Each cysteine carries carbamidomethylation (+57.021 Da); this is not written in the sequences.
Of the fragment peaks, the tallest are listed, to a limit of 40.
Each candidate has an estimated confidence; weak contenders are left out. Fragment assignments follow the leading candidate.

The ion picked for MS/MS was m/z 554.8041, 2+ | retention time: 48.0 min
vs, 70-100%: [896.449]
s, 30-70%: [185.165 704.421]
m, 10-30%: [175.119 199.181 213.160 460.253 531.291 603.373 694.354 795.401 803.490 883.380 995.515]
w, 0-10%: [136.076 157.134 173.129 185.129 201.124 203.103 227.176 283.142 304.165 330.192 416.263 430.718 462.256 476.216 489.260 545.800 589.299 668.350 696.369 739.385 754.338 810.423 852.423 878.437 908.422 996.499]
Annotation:
| m/z | ion |
|---|---|
| 175.119 | y1 +R |
| 304.165 | y2 +E |
| 460.253 | y4 +GV |
| 531.291 | y5 +A |
| 694.354 | y6 +Y |
| 795.401 | y7 +T |
| 896.449 | y8 +T |
| 995.515 | y9 +V |
| 213.160 | b2 +IV |
| 878.437 | y8-H2O |
| 489.260 | y9-H2O++ |
| 185.165 | a2 |
| 545.800 | p-H2O++ |
| 173.129 | internal VT-CO |
| 201.124 | internal VT |
| 203.103 | internal TT |
| 136.076 | immonium Y |
Likeliest peptide: IVTTYAGVER
Conf.: very strong
Alternatives: -
PTMs: none | Calculated monoisotopic mass: 1107.5924 Da | Mass error: +1.1 ppm | Intensity explained: 62% | Cleavages seen: 8 of 9 | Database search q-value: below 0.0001 | Source protein: Probable hercynylcysteine sulfoxide lyase (egtE, O69668) | Protein positions: 340-349 | Species: Mycobacterium tuberculosis | Stretches of unproven order: G7-V8

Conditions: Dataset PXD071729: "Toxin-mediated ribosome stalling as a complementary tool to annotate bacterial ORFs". Sample origin: Mycobacterium tuberculosis H37Rv. Peptides were generated by digestion with trypsin. The experiment used Orbitrap Eclipse as its mass spectrometer.